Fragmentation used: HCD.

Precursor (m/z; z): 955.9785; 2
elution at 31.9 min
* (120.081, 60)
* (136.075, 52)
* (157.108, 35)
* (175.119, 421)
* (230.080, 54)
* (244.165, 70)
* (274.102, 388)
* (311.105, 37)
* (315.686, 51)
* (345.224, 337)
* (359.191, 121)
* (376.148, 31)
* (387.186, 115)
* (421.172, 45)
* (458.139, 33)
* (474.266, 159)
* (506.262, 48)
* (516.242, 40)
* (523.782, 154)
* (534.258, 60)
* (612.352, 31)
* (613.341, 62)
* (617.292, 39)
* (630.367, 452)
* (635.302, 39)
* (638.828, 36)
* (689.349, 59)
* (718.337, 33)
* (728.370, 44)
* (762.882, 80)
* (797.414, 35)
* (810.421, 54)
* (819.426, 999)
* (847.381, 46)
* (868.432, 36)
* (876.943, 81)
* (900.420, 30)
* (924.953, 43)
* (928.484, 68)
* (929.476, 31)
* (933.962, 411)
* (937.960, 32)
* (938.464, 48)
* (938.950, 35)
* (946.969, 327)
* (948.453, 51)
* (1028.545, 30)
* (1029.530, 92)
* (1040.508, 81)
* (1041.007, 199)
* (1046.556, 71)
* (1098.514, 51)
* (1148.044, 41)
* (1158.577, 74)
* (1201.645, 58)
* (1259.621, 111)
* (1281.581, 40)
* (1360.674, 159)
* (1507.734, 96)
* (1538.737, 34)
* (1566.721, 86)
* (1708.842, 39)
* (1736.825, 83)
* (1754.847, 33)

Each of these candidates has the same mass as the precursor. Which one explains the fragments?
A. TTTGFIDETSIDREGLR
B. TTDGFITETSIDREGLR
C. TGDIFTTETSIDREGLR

C, sequence TGDIFTTETSIDREGLR.

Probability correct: 0.99
Marked peaks: 819.426 -> y14^2+, 630.367 -> y5, 175.119 -> y1, 274.102 -> b3, 345.224 -> y3, 946.969 -> precursor-18^2+, 474.266 -> y4, 1360.674 -> y12-17, 523.782 -> y9^2+, 359.191 -> a4, 387.186 -> b4, 1259.621 -> y11-17, 1507.734 -> y13-17, 1029.530 -> y9-17, 1566.721 -> b14, 1736.825 -> b16, 876.943 -> y15^2+, 762.882 -> y13^2+, 1158.577 -> y10-17, 1046.556 -> y9, 928.484 -> y8-17, 613.341 -> y5-17, 534.258 -> b5, 120.081 -> immonium F, 689.349 -> y12^2+, 810.421 -> y14-18^2+, 506.262 -> a5, 847.381 -> b8-18, 728.370 -> y6-17, 516.242 -> b5-18, 1281.581 -> b12, 635.302 -> b6, 617.292 -> b6-18, 1708.842 -> a16, 868.432 -> y15-17^2+, 638.828 -> y11^2+, 157.108 -> y1-18, 1538.737 -> a14, 718.337 -> b7-18, 612.352 -> y5-18, 1028.545 -> y9-18